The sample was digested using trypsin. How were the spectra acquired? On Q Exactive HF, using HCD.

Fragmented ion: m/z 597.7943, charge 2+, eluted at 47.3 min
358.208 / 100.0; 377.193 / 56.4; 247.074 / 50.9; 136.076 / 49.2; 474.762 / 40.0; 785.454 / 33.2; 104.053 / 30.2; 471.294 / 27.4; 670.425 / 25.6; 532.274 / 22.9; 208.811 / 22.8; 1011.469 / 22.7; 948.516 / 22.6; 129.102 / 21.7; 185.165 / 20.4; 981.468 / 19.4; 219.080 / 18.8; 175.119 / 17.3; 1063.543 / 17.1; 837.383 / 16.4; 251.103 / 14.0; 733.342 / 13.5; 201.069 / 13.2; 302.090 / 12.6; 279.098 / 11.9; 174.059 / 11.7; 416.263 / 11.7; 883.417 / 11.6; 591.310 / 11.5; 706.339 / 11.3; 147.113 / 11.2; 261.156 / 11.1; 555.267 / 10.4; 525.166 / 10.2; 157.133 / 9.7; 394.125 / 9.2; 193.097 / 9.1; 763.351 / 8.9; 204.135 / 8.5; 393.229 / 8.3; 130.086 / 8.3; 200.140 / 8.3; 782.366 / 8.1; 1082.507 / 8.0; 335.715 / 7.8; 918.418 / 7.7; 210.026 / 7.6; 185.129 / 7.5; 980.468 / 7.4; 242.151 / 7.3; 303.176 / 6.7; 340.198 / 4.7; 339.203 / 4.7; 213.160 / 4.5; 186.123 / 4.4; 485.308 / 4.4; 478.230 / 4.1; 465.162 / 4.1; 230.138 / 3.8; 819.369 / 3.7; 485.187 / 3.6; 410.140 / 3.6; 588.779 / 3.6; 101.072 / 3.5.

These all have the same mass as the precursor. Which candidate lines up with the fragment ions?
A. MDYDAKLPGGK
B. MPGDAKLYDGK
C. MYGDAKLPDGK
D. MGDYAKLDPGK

Pick A, MDYDAKLPGGK. Ion matches (b and y): 17 for A, 4 for B, 4 for C and 4 for D.

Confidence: secure, 99%
Interpreted peaks:
| m/z | ion |
|---|---|
| 147.113 | y1 |
| 204.135 | y2 |
| 261.156 | y3 |
| 358.208 | y4 |
| 471.294 | y5 |
| 670.425 | y7 |
| 335.715 | y7^2 |
| 785.454 | y8 |
| 393.229 | y8^2 |
| 948.516 | y9 |
| 474.762 | y9^2 |
| 1063.543 | y10 |
| 532.274 | y10^2 |
| 247.074 | b2 |
| 410.140 | b3 |
| 525.166 | b4 |
| 837.383 | b7 |
| 129.102 | y1-H2O |
| 130.086 | y1-NH3 |
| 186.123 | y2-H2O |
| 340.198 | y4-H2O |
| 819.369 | b7-H2O |
| 219.080 | a2 |
| 200.140 | AK internal |
| 251.103 | DY-CO internal |
| 279.098 | DY internal |
| 394.125 | DYD internal |
| 465.162 | DYDA internal |
| 478.230 | YDAK internal |
| 104.053 | immonium M |
| 136.076 | immonium Y |